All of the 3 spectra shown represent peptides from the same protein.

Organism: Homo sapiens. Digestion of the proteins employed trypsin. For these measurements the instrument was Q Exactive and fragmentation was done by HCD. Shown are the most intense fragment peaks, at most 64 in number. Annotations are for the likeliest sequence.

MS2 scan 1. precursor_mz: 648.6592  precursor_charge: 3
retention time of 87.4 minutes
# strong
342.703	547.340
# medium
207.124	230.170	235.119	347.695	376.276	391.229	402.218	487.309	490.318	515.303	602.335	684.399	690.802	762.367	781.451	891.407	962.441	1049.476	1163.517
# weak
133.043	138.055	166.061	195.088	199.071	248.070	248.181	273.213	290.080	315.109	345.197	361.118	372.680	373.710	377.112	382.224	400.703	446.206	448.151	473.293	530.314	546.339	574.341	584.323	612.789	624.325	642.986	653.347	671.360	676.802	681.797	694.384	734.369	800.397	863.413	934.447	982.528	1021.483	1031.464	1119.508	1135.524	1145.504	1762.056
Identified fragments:
ion	m/z
y(3)	547.340
y(4)²⁺	342.703
tag ion	230.170
b(6)	891.407
y(5)	781.451
y(4)	684.399
b(9)	1163.517
b(3)	515.303
b(4)	602.335
int(PH)	235.119
y(2)	490.318
b(7)	962.441
y(1)	376.276
b(5)	762.367
b(2)	402.218
y(5)²⁺	391.229
b(8)	1049.476
b(11)-NH3²⁺	690.802
int(PH-CO)	207.124
a(3)	487.309
b(1)	345.197
b(8)-H2O	1031.464
a(6)	863.413
b(4)-H2O	584.323
a(9)	1135.524
b(9)-H2O	1145.504
a(5)	734.369
int(C(cam)E)	290.080
int(SC(cam)E)	377.112
p-NH3³⁺	642.986
imm(C(cam))	133.043
y(13)²⁺	800.397
y(3)-NH3	530.314
a(7)	934.447
y(7)	982.528
int(C(cam)EA)	361.118
int(HG)	195.088
a(8)	1021.483
int(SC(cam))	248.070
a(4)	574.341
int(SC(cam)EA)	448.151
y(2)-NH3	473.293
First choice: (tmt)-DGISC(cam)EASNPHGNK(tmt)
Conf.: high, 99%

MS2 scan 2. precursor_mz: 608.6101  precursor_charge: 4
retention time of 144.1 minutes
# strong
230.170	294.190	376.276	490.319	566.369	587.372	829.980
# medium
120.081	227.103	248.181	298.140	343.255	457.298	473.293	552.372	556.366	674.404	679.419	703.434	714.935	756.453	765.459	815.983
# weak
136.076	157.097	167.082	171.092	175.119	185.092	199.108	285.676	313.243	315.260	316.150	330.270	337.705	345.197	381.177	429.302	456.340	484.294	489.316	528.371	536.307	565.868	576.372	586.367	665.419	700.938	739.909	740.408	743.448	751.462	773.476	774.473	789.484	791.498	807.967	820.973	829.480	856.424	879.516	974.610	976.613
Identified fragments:
ion	m/z
b(6)²⁺	566.369
y(3)	587.372
tag ion	230.170
y(2)	490.319
y(1)	376.276
b(11)²⁺	829.980
y(3)²⁺	294.190
y(4)	674.404
b(8)²⁺	679.419
b(3)	556.366
b(2)	457.298
b(10)²⁺	765.459
imm(F)	120.081
b(9)²⁺	714.935
b(1)	343.255
b(4)	703.434
int(PE)	227.103
int(PEA)	298.140
y(2)-NH3	473.293
a(3)	528.371
b(5)	774.473
a(1)	315.260
a(2)	429.302
y(3)-NH3²⁺	285.676
y(4)²⁺	337.705
int(PE-CO)	199.108
b(12)²⁺	879.516
b(11)-H2O²⁺	820.973
int(SP)	185.092
int(FAK(tmt))	576.372
y(5)	773.476
y(11)²⁺	829.480
int(EVS)	316.150
int(SP-CO)	157.097
int(SP-H2O)	167.082
First choice: (tmt)-LNVFAK(tmt)PEATEVSPNK(tmt)
Conf.: high, 99%

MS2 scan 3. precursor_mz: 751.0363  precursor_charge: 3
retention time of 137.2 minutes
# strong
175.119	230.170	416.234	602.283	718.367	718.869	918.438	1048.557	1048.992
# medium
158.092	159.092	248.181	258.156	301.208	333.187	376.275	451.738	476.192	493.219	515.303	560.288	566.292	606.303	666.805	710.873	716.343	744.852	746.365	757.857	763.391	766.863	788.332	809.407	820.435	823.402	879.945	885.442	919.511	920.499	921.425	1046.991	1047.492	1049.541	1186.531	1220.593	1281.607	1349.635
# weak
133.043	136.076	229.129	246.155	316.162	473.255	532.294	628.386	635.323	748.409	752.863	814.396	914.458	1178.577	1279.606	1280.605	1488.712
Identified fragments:
ion	m/z
b(9)²⁺	602.283
tag ion	230.170
a(5)	718.367
y(1)	175.119
y(16)²⁺	918.438
b(2)	416.234
b(4)	560.288
b(12)²⁺	766.863
y(7)	820.435
b(13)²⁺	823.402
b(12)-H2O²⁺	757.857
b(10)²⁺	666.805
y(11)	1220.593
imm(W)	159.092
y(5)	606.303
y(8)	919.511
y(4)	493.219
y(1)-NH3	158.092
y(12)	1349.635
b(11)²⁺	716.343
y(4)-NH3	476.192
b(6)²⁺	451.738
y(13)-NH3²⁺	744.852
b(5)	746.365
b(6)-NH3	885.442
y(3)	333.187
b(14)²⁺	879.945
b(1)	301.208
b(9)-NH3	1186.531
b(13)-H2O²⁺	814.396
a(4)	532.294
y(2)	246.155
y(2)-NH3	229.129
b(3)	473.255
y(13)-NH3	1488.712
imm(C(cam))	133.043
y(3)-NH3	316.162
First choice: (tmt)-ADGSWREGDEVTLIC(cam)SAR
Conf.: high, 99%

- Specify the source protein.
  Basal cell adhesion molecule (BCAM, P50895).

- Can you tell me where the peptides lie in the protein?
  LNVFAKPEATEVSPNK (141-156), ADGSWREGDEVTLICSAR (459-476), DGISCEASNPHGNK (518-531).

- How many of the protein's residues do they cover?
  A total of 48 of 628 residues (8%).